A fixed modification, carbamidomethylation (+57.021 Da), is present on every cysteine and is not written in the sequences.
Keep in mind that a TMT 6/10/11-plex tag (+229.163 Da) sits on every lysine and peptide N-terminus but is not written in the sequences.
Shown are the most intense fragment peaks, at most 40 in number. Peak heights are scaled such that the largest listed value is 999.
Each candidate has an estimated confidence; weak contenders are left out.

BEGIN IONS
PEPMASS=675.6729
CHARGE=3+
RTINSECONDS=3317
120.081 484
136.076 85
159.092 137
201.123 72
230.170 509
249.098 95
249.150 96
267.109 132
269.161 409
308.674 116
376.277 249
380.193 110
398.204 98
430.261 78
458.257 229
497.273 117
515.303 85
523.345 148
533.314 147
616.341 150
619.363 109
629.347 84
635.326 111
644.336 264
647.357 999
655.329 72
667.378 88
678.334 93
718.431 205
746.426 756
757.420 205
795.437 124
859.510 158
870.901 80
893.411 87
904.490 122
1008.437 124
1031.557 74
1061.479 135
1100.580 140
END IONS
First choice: NNWIFIDEEQAFGGR
Estimated probability: 99%
PTMs: only the fixed ones
Molecular formula: C89[13C]4H134N23[15N]O27
Calculated mass: 2023.9955 Da
Error: +0.7 ppm
Matched intensity: 33%
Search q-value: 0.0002
Organism: Rattus norvegicus
Order taken from the database: N1-N2, Q10-R15
Assigned peaks: 120.081 (imm. F), 159.092 (imm. W), 230.170 (cleaved tag), 430.261 (a2), 458.257 (b2), 616.341 (a3), 635.326 (y6), 644.336 (b3), 757.420 (b4), 893.411 (y8), 904.490 (b5), 1008.437 (y9)

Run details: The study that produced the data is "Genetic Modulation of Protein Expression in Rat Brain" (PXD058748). The biological material was derived from Rattus norvegicus. The enzyme used for digestion was trypsin. The instrument in this experiment was Orbitrap Fusion; ions were fragmented by HCD.